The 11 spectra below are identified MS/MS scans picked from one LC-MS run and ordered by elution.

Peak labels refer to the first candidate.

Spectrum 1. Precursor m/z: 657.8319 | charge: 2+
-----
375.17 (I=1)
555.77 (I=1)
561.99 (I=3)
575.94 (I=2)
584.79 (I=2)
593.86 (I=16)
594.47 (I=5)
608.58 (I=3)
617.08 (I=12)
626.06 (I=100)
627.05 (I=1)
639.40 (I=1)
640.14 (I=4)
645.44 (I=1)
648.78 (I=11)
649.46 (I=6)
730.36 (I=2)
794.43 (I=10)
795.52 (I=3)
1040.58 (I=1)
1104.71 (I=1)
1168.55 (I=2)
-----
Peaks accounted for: y5 at 626.06, y7 +PA at 794.43, b11 at 1168.55, b11^2 at 584.79, b4-18 at 375.17, prec-18^2 at 648.78, y5 isotope at 627.05, y7 isotope at 795.52
Proposed sequence: GM[Oxidation]TSKPAGFM[Oxidation]KK (prob. 0.90)
Theoretical neutral mass: 1313.6472 Da
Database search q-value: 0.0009

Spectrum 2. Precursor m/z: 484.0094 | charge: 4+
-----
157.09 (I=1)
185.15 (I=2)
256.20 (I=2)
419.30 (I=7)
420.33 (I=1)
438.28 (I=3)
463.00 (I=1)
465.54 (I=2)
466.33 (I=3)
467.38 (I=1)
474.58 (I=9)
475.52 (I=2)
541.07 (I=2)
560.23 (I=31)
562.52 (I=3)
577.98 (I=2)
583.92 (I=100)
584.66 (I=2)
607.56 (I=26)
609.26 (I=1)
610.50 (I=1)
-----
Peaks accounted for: y4 at 560.23, y15^3 at 583.92, y16^3 +A at 607.56, b3 +LAA at 256.20
Proposed sequence: LAAPENEKPAPVRTHM[Oxidation]R (prob. 0.90)
Theoretical neutral mass: 1932.0000 Da
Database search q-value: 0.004

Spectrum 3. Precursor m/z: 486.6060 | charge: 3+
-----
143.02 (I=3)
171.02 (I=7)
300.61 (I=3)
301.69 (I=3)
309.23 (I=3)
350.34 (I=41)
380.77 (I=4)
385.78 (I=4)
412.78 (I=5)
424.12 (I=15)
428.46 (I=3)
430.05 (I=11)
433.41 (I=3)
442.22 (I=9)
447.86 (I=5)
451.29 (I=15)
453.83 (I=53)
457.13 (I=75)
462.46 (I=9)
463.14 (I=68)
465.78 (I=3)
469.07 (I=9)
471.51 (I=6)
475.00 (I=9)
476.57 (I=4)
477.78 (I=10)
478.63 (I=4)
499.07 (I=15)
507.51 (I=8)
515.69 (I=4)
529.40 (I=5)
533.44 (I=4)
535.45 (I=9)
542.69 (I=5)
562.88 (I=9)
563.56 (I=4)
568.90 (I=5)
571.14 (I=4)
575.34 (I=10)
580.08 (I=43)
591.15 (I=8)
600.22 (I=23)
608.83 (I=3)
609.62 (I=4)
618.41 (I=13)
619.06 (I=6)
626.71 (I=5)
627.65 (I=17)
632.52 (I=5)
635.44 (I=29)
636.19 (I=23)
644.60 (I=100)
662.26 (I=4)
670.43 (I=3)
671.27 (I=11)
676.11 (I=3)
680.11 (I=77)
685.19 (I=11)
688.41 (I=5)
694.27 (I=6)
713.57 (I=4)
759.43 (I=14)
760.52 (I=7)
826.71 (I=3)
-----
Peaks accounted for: y4 at 462.46, y5 +L at 575.34, y6 +L at 688.41, y7 +A at 759.43, y10^2 +KRD at 580.08, y11^2 +E at 644.60, y11^3 at 430.05, y12^2 +A at 680.11, y12^3 at 453.83, b2 +VA at 171.02, b6^2 at 350.34, b7^2 +A at 385.78, b8^2 +L at 442.22, b9^2 +L at 499.07, b10^2 +K at 562.88, b11^2 +E at 627.65, b12^2 +D at 685.19, b12^3 at 457.13, y11-18^2 at 635.44, b11-18^2 at 618.41, y7 isotope at 760.52
Proposed sequence: VAEKRDALLKEDA (prob. 0.99)
Theoretical neutral mass: 1456.7886 Da
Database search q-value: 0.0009

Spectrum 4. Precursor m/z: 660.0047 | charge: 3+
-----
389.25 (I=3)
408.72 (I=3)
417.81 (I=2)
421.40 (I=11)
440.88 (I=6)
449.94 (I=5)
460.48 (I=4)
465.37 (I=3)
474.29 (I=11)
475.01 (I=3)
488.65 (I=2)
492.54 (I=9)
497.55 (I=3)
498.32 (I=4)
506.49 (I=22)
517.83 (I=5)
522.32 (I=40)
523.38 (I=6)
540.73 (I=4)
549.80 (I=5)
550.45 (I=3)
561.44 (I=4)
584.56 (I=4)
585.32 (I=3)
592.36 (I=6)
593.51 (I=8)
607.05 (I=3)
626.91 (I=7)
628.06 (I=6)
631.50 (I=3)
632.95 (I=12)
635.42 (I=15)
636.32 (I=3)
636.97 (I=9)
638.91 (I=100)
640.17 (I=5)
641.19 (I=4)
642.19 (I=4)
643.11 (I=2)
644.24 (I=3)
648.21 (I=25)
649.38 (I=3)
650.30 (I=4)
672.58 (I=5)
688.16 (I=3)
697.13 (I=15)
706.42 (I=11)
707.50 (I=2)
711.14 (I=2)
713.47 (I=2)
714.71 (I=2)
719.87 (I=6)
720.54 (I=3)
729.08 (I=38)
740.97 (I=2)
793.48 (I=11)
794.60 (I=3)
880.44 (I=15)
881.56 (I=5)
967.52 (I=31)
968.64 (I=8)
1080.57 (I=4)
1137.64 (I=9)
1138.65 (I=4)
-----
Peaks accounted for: y4 at 522.32, y5 +I at 635.42, y6 +A at 706.42, y7 +S at 793.48, y9 +SS at 967.52, y11 +GI at 1137.64, y15^2 at 740.97, b4 at 498.32, b7 +SAG at 713.47, b8^2 +K at 421.40, b9^2 +G at 449.94, b10^2 +I at 506.49, b11^2 +S at 549.80, b12^2 +S at 593.51, b13^2 +S at 636.97, b15^2 +AI at 729.08, y8 or b9-18 at 880.44, y4 isotope at 523.38, y5 isotope at 636.32, y6 isotope at 707.50, y7 isotope at 794.60, y9 isotope at 968.64, y11 isotope at 1138.65
Proposed sequence: GRM[Oxidation]HSAGKGISSSAIPYSR (prob. 0.98)
Theoretical neutral mass: 1976.9850 Da
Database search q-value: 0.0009

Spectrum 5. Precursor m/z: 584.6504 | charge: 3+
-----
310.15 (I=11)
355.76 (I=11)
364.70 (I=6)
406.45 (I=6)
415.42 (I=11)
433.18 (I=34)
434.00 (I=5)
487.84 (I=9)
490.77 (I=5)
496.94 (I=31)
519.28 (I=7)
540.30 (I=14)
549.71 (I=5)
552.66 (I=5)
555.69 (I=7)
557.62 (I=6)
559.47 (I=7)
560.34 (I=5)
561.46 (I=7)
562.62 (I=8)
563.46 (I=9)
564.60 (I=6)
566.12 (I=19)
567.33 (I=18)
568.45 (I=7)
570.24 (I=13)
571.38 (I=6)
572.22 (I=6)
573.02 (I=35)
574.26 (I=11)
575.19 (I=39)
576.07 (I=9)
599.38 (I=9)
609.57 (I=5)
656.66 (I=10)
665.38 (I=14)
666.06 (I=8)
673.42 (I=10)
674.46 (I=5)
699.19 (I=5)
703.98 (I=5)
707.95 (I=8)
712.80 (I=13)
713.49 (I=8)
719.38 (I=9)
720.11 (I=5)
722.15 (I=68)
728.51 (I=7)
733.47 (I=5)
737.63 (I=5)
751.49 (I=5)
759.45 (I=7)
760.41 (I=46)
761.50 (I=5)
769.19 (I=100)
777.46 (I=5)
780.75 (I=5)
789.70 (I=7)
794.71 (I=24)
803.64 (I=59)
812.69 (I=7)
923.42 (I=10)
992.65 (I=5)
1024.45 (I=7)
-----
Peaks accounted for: y2 +YK at 310.15, y5 +SYI at 673.42, y6 +S at 760.41, y7 +Y at 923.42, y8 +T at 1024.45, y11^2 +RKE at 719.38, y12^2 +V at 769.19, b5 at 599.38, b6 +E at 728.51, b7^2 +T at 415.42, b8 +Y at 992.65, b8^2 at 496.94, b9^2 +S at 540.30, b11^2 +SY at 665.38, b12^2 +I at 722.15, b13^2 +Y at 803.64, b8-18^2 at 487.84, b12-18^2 at 712.80, y5 isotope at 674.46, y6 isotope at 761.50
Proposed sequence: SKVRKETYSSYIYK (prob. 0.99)
Theoretical neutral mass: 1750.9254 Da
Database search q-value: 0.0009

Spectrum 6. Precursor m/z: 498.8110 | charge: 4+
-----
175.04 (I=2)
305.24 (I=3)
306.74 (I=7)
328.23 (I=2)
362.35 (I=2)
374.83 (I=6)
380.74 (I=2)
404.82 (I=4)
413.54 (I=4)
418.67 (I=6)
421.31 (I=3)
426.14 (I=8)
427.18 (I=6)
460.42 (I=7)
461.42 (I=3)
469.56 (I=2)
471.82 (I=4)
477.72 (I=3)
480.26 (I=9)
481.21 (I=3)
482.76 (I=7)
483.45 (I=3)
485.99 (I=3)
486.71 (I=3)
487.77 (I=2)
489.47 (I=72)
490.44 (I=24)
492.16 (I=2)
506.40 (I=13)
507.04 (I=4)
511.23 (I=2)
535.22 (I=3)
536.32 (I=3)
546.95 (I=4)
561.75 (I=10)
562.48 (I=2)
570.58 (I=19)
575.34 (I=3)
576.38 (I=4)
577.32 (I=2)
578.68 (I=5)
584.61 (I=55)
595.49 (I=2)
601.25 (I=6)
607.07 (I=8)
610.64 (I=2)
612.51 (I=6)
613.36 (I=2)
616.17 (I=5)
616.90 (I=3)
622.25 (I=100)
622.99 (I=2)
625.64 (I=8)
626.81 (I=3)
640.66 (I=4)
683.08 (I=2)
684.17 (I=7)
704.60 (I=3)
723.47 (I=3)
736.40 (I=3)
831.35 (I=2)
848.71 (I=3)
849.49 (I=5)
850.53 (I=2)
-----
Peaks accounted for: y1 +R at 175.04, y5 at 612.51, y9^2 at 506.40, y10^2 +Q at 570.58, y15^3 at 584.61, y16^3 +I at 622.25, b16^3 at 607.07, y10-18^2 or y10-17^2 at 561.75, y5 isotope at 613.36
Proposed sequence: KILRDNIQGITKPAIRR (prob. 0.99)
Theoretical neutral mass: 1991.2116 Da
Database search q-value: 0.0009

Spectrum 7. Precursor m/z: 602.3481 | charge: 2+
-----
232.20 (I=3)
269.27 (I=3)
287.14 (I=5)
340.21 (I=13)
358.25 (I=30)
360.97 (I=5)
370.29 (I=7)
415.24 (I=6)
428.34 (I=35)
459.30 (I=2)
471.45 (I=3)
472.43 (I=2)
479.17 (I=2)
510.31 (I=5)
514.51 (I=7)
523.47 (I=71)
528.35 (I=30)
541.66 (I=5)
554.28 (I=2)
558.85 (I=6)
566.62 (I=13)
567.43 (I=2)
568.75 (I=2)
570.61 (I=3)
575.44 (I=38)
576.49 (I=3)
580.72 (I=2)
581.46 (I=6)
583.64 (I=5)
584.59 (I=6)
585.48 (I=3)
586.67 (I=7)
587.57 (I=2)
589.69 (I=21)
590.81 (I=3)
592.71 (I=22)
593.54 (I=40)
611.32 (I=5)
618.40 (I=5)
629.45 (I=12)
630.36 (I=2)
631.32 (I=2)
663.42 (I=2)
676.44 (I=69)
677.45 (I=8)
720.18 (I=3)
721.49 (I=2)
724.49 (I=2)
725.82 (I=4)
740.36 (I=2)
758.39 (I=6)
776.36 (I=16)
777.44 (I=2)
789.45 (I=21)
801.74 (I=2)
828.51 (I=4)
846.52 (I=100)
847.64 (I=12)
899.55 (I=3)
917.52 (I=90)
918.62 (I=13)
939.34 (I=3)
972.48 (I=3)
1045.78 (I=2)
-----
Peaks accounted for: y2 +GR at 232.20, y4 +PV at 428.34, y5 +F at 575.44, y6 +T at 676.44, y7 +L at 789.45, y8 +G at 846.52, y9 +A at 917.52, y10 +K at 1045.78, y10^2 at 523.47, y11^2 +A at 558.85, b3 +SAK at 287.14, b4 +A at 358.25, b5 +G at 415.24, b6 +L at 528.35, b7 +T at 629.45, b8 +F at 776.36, y8-18 at 828.51, y9-18 at 899.55, b3-18 at 269.27, b4-18 at 340.21, b6-18 at 510.31, b7-18 at 611.32, b8-18 at 758.39, prec-18^2 at 593.54, y5 isotope at 576.49, b7 isotope at 630.36, y6 isotope at 677.45, b8 isotope at 777.44, y8 isotope at 847.64, y9 isotope at 918.62
Proposed sequence: SAKAGLTFPVGR (prob. 0.99)
Theoretical neutral mass: 1202.6772 Da
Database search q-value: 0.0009

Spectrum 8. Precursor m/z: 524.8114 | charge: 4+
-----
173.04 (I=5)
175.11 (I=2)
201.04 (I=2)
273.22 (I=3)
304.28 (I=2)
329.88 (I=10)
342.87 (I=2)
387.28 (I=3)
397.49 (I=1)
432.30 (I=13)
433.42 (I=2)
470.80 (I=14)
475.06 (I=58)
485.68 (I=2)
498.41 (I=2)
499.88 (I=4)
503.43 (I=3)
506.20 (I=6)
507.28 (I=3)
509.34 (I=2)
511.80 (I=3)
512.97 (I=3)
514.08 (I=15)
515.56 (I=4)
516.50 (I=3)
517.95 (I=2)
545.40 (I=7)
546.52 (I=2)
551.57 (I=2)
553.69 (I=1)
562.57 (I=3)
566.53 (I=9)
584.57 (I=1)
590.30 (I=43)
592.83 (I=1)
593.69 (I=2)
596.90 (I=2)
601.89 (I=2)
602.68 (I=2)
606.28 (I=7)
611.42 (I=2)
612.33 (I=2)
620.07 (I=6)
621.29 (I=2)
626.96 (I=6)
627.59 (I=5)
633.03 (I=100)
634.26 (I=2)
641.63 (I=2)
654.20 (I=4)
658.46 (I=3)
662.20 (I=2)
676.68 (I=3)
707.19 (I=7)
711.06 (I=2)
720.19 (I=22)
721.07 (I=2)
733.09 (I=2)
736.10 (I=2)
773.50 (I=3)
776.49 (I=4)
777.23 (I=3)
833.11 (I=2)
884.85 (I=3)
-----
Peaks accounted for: y2 +ER at 304.28, y3 +K at 432.30, y4 +I at 545.40, y5^2 +L at 329.88, y6 +D at 773.50, y11^2 at 601.89, y13^2 +PI at 707.19, y15^3 +QR at 566.53, y16^2 +A at 884.85, y16^3 at 590.30, y17^3 +K at 633.03, b9^2 at 498.41, b11^2 +GA at 562.57, b14^2 +SLD at 720.19, y9-18^2 at 514.08, y3 isotope at 433.42, y4 isotope at 546.52
Proposed sequence: TVKAQRPITGASLDLIKER (prob. 0.99)
Theoretical neutral mass: 2095.2113 Da
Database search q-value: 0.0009

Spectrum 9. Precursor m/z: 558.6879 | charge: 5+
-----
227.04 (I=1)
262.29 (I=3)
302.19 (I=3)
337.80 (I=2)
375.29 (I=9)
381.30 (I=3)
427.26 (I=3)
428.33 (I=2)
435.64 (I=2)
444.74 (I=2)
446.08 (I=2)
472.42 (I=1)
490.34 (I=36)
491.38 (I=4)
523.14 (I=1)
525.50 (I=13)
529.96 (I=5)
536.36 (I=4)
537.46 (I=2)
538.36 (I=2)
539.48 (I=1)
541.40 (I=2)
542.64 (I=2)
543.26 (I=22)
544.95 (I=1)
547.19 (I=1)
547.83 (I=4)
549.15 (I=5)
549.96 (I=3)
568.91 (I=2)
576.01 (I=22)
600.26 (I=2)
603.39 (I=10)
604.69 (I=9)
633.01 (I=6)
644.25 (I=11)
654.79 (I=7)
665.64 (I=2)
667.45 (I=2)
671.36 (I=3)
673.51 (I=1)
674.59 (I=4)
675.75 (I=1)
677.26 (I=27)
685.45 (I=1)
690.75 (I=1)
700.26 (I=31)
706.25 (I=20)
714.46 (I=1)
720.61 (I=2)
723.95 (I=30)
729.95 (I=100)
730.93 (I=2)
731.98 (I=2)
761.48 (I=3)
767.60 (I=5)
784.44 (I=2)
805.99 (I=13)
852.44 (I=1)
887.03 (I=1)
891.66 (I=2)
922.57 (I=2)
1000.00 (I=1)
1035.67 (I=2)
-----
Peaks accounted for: y2 +SR at 262.29, y3 +L at 375.29, y4 +D at 490.34, y5 +L at 603.39, y5^2 at 302.19, y6 +A at 674.59, y7 +S at 761.48, y7^2 at 381.30, b15^3 at 644.25, b16^3 +V at 677.26, b17^3 +S at 706.25, b20^3 +ALD at 805.99, b17-18^3 at 700.26, b18^3 or y13-18^2 at 729.95, y4 isotope at 491.38, y6 isotope at 675.75
Proposed sequence: LQEEERERKDQYVPEVSALDLSR (prob. 0.90)
Theoretical neutral mass: 2788.3992 Da
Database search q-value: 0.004

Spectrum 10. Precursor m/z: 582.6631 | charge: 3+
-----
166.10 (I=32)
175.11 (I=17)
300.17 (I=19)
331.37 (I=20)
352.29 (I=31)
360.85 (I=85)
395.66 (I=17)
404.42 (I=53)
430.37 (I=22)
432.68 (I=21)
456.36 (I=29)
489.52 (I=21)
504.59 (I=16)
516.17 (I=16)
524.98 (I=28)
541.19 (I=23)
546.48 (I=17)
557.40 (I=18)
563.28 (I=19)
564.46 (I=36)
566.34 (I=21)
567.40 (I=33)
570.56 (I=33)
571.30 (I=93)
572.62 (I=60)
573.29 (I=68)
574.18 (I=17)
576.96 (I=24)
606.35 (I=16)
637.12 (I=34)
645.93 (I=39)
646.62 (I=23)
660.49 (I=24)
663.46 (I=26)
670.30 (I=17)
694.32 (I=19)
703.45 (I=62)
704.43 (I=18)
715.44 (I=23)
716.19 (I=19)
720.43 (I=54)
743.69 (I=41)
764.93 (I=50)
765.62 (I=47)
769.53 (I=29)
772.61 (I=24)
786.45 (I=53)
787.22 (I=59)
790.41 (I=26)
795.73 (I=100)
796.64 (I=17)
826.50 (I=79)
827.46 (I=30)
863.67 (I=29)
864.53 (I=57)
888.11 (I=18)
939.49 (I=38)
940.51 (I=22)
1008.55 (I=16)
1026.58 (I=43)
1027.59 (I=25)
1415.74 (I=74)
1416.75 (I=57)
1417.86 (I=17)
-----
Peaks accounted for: y1 +R at 175.11, y2^2 +R at 166.10, y5 +PYE at 720.43, y5^2 at 360.85, y6^2 +S at 404.42, y8^2 +GL at 489.52, y9^2 +A at 524.98, y11^2 +EI at 645.93, b3 +SLV at 300.17, b4 +R at 456.36, b7 +EIA at 769.53, b8 +G at 826.50, b9 +L at 939.49, b10 +S at 1026.58, b13 +PYE at 1415.74, b14^2 +R at 786.45, y4-17 at 606.35, y6-17 at 790.41, b10-18 at 1008.55, prec-18^3 at 576.96, b8 isotope at 827.46, b9 isotope at 940.51, b10 isotope at 1027.59, b13 isotope at 1416.75
Proposed sequence: SLVREIAGLSPYERR (prob. 0.99)
Theoretical neutral mass: 1744.9584 Da
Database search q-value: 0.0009

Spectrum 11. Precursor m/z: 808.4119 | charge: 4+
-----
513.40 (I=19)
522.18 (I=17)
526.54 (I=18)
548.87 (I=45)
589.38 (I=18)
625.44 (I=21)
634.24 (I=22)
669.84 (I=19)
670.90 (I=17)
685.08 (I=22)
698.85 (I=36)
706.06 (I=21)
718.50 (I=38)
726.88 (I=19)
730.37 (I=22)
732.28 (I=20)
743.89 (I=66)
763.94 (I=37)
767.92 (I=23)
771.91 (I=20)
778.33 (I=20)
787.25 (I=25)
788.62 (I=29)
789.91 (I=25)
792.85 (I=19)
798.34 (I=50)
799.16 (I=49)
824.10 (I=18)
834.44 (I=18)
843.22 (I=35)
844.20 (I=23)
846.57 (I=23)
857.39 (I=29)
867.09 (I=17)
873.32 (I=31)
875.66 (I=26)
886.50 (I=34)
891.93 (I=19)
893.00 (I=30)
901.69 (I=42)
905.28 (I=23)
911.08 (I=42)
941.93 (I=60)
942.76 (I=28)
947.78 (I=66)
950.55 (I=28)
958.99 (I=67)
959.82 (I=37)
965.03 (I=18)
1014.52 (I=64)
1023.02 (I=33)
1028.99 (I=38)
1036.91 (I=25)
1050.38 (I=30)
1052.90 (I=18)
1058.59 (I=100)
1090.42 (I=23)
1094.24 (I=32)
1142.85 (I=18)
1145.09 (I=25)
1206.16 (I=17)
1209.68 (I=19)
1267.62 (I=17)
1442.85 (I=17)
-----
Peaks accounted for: y16^2 at 857.39, y20^2 at 1058.59, y26^3 at 905.28, b16^2 at 873.32, b18^2 +AL at 965.03, b19^2 +V at 1014.52, y21^3 or y14^2 at 743.89
Proposed sequence: EMKETGVINLEGESKVALVFGQMNEPPGAR (prob. 0.90)
Theoretical neutral mass: 3229.6111 Da
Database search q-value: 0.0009

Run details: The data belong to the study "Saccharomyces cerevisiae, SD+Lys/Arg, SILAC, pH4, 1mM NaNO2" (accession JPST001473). Organism of origin: Saccharomyces cerevisiae. The study asks how nitrite-derived reactive nitrogen species impair yeast ethanol fermentation, focusing on tyrosine nitration of pyruvate decarboxylase Pdc1. For proteomics, a SILAC design was used: light-labelled untreated cells and heavy-labelled cells treated with 1 mM acidified nitrite for 1 h were mixed, separated by SDS-PAGE, and the gel slices were digested and analysed to find nitrated or aminotyrosine peptides. Experimental condition: material: whole cells; medium: SD medium pH 4.0 with arginine and lysine; time: 1 h; extract: SDS-PAGE gel slice, trypsin digest; silac mix: light untreated control and heavy 1 mM NaNO2. Enzymatic digestion was performed using trypsin. MS/MS on LTQ Orbitrap, fragmentation by CID. Low-resolution MS/MS; allow 0.5 m/z on fragment masses.